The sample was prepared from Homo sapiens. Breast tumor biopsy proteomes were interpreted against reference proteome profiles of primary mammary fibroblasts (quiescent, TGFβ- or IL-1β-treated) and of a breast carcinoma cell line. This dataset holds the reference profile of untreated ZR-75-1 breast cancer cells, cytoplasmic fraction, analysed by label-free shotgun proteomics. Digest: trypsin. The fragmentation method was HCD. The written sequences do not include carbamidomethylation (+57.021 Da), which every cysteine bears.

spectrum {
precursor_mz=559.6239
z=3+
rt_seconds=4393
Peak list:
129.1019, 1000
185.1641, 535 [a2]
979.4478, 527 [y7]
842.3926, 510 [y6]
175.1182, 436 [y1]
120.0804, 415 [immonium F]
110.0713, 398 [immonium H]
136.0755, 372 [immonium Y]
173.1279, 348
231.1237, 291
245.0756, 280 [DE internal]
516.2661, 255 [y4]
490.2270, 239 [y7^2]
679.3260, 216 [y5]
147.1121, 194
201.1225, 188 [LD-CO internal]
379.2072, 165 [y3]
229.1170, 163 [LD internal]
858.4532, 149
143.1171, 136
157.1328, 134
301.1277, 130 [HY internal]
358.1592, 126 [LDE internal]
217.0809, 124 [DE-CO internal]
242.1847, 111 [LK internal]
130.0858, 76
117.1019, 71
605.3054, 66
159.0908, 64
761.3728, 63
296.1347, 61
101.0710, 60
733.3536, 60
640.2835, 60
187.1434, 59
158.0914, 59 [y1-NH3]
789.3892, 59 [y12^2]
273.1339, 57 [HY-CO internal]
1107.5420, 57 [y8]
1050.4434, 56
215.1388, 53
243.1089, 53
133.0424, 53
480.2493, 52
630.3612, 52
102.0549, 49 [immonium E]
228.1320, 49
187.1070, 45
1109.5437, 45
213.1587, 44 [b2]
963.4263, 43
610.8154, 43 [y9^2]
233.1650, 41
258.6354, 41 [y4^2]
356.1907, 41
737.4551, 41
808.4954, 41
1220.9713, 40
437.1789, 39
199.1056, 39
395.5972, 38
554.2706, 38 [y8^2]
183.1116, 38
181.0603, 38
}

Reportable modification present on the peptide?
No, none.

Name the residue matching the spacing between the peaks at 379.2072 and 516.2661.
With a residue mass of 137.0589, histidine (H) matches the gap of 137.0589.

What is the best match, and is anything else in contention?
VLDELKHYYHGFR - 0.99

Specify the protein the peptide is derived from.
Mitochondrial proton/calcium exchanger protein (LETM1, O95202), residues 157 to 169.

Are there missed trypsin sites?
1; cleavage was missed after K6.

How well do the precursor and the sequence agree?
By calculation the m/z is 559.6230, which means an error of +1.7 ppm.

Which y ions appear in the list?
y1, y3, y4, y5, y6, y7, y8, y9 and y12.